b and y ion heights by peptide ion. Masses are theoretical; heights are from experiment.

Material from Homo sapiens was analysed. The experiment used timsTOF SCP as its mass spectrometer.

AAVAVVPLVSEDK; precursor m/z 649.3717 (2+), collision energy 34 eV
[242.150, 35] (b_3)
[262.140, 32] (y_2)
[313.187, 70] (b_4)
[391.182, 12] (y_3)
[412.255, 46] (b_5)
[478.214, 45] (y_4)
[511.324, 30] (b_6)
[577.283, 55] (y_5)
[690.367, 19] (y_6)
[787.420, 100] (y_7)
[820.529, 33] (b_9)
[886.488, 63] (y_8)
[985.556, 24] (y_9)
[1056.594, 25] (y_10)

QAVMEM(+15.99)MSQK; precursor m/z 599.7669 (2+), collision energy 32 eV
[299.171, 100] (b_3)
[362.203, 87] (y_3)
[493.244, 45] (y_4)
[559.254, 91] (b_5)
[640.279, 21] (y_5)
[769.322, 56] (y_6)
[900.362, 55] (y_7)
[999.431, 43] (y_8)

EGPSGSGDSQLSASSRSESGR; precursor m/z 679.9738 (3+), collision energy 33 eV
[428.178, 36] (b_5)
[433.210, 60] (y_8²⁺)
[512.244, 49] (y_10²⁺)
[535.247, 43] (y_5)
[568.786, 100] (y_11²⁺)
[632.816, 64] (y_12²⁺)
[676.332, 52] (y_13²⁺)
[762.356, 51] (y_15²⁺)
[805.872, 69] (y_16²⁺)
[834.383, 65] (y_17²⁺)
[877.899, 59] (y_18²⁺)

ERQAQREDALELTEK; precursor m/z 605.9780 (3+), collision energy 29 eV
[286.151, 60] (b_2)
[377.203, 34] (y_3)
[385.207, 71] (b_6²⁺)
[414.210, 54] (b_3)
[490.287, 55] (y_4)
[507.242, 60] (b_8²⁺)
[599.302, 80] (b_10²⁺)
[619.330, 66] (y_5)
[663.823, 82] (b_11²⁺)
[720.365, 100] (b_12²⁺)
[732.414, 72] (y_6)
[765.892, 50] (y_13²⁺)
[770.889, 99] (b_13²⁺)
[835.411, 97] (b_14²⁺)

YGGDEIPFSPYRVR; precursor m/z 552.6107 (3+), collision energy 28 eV
[221.092, 15] (b_2)
[278.114, 11] (b_3)
[389.222, 19] (y_6²⁺)
[393.140, 13] (b_4)
[462.756, 22] (y_7²⁺)
[511.283, 56] (y_8²⁺)
[522.183, 11] (b_5)
[567.825, 50] (y_9²⁺)
[632.346, 41] (y_10²⁺)
[635.267, 8] (b_6)
[689.859, 26] (y_11²⁺)
[690.405, 6] (y_5)
[718.370, 76] (y_12²⁺)
[732.320, 7] (b_7)
[746.881, 100] (y_13²⁺)
[777.437, 20] (y_6)
[924.505, 6] (y_7)
[1021.558, 8] (y_8)